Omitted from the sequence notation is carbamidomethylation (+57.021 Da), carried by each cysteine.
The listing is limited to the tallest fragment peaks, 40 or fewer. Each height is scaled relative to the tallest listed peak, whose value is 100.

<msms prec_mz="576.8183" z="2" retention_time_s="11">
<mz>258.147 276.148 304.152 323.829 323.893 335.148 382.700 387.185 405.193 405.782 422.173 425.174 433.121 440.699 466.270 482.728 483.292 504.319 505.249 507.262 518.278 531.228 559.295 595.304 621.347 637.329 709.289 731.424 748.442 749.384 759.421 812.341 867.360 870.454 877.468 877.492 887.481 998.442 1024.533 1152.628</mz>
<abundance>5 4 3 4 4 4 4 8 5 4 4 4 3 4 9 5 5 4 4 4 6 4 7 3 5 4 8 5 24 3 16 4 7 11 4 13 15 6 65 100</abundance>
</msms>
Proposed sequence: KHQQLLEEK
ID confidence: 99%
Modified residues: none
Formula: C50H85N15O16
Monoisotopic mass: 1151.6299 Da
Mass error: -6.8 ppm
Bonds covered: 6 of 8
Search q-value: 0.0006
Protein: Myosin-10 (Myh10, Q61879)
Species: Mus musculus
Explained peaks:
258.15,y2-H2O
387.19,y3-H2O
405.19,y3
483.29,int QQLL
505.25,b4-NH3
507.26,int HQQL
518.28,y4
731.42,b6-NH3
748.44,b6
759.42,y6
870.45,y7-NH3
877.49,b7
887.48,y7
1024.53,y8
1152.63,p

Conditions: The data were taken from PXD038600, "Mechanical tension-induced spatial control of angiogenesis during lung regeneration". The sample was taken from Mus musculus. Conditions of this sample: strain: C57BL/6; material: lung; extract: extracellular matrix. Proteolysis was carried out with trypsin. MS used: Q Exactive HF.